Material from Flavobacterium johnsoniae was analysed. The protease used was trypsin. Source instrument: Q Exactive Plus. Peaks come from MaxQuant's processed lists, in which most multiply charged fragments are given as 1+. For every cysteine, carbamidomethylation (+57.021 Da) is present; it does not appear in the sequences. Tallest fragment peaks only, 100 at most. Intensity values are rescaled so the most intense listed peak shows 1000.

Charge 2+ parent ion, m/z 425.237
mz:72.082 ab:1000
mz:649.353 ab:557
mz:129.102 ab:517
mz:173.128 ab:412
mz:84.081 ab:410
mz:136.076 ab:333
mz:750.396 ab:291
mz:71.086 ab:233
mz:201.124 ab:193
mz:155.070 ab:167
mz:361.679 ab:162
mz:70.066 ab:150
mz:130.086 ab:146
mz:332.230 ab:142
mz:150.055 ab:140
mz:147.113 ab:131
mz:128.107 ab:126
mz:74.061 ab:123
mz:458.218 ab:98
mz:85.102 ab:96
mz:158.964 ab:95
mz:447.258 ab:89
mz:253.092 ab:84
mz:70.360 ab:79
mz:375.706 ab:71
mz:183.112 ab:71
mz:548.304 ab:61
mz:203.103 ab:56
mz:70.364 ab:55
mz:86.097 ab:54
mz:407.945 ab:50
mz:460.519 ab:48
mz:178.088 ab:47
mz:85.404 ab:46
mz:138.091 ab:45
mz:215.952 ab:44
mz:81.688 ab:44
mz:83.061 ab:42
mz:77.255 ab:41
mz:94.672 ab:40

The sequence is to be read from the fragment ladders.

From precursor m/z 425.237 and charge 2+, the neutral mass comes to 848.459 Da.

Beginning at water plus a proton (19.018), read the y ions from the C-terminus:
y1 147.113: +128.095 = K
y3 332.230: +185.117 = tentatively G + K, order unknown
y4 447.258: +115.028 = D
y5 548.304: +101.046 = T
y6 649.353: +101.049 = T
y7 750.396: +101.043 = T
From: last y ion; to: whole peptide (MH+); difference: 99.07 = V

Partial sequence: VTTTD<gap 185.117>K.

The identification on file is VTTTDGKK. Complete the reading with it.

185.117 = GK (calculated 185.116)
Its calculated mass is 848.460 Da, and the precursor gives 848.459.

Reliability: almost certain, 99%
Interpreted peaks:
  72.082 immonium V
  74.061 immonium T
  84.081 immonium K-17
  129.102 y1-18
  130.086 y1-17
  147.113 y1
  173.128 a2
  183.112 b2-18
  201.124 b2
  203.103 internal-TT
  332.230 y3
  375.706 y7^2+
  447.258 y4
  548.304 y5
  649.353 y6
  750.396 y7